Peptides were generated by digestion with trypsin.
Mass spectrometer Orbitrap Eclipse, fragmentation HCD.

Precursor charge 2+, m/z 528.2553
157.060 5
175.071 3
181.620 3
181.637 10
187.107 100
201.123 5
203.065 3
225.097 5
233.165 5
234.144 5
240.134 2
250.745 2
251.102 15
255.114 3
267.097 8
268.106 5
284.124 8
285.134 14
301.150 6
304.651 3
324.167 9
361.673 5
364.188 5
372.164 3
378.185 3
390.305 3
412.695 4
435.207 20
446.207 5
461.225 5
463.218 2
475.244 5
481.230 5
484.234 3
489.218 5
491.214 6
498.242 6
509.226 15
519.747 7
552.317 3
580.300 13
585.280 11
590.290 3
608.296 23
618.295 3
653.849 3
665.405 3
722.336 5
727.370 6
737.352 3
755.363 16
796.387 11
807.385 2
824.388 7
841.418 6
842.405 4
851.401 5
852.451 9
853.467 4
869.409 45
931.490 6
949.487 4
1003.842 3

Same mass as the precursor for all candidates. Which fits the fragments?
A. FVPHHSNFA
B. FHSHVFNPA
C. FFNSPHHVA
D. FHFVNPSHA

Candidate B. Match counts for b and y ions: 0 for A, 12 for B, 1 for C and 1 for D.

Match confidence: high
Peak annotations: y2 = 187.107; int. HS = 225.097; b4^2 = 255.114; y3-NH3 = 284.124; b2 = 285.134; y3 = 301.150; b5^2 = 304.651; int. SHV = 324.167; b3 = 372.164; b6^2 = 378.185; b7^2 = 435.207; y8-NH3^2 = 446.207; int. HSHV = 461.225; a4 = 481.230; b4-H2O = 491.214; int. HVFN = 498.242; b4 = 509.226; prec-NH3^2 = 519.747; a5 = 580.300; b5-H2O = 590.290; b5 = 608.296; a6 = 727.370; b6-H2O = 737.352; b6 = 755.363; b7-H2O = 851.401; b7 = 869.409